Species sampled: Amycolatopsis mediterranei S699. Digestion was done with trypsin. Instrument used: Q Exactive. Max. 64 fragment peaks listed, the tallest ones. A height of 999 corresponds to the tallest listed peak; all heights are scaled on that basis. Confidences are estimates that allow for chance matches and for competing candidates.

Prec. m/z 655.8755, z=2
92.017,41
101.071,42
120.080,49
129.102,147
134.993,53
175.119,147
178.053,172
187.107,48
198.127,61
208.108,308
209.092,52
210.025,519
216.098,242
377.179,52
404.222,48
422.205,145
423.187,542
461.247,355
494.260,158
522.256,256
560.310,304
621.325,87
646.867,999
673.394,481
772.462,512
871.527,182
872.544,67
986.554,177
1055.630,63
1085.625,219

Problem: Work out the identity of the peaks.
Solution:
175.12 y1
404.22 y3
461.25 y4
560.31 y5
673.39 y6
772.46 y7
871.53 y8
986.55 y9
1085.63 y10
208.11 b2-H2O
209.09 b2-NH3
422.21 b4-H2O
423.19 b4-NH3
522.26 b5-NH3
621.33 b6-NH3
101.07 a1
646.87 prec-H2O 2+

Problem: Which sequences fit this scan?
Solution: QPVDVVLVGTQR
Probability correct: 0.99

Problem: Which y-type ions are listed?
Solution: y1, y3, y4, y5, y6, y7, y8, y9 and y10.

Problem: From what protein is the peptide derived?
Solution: Two-component system response regulator (RAM_03910, A0A9R0NRF7), residues 46 to 57.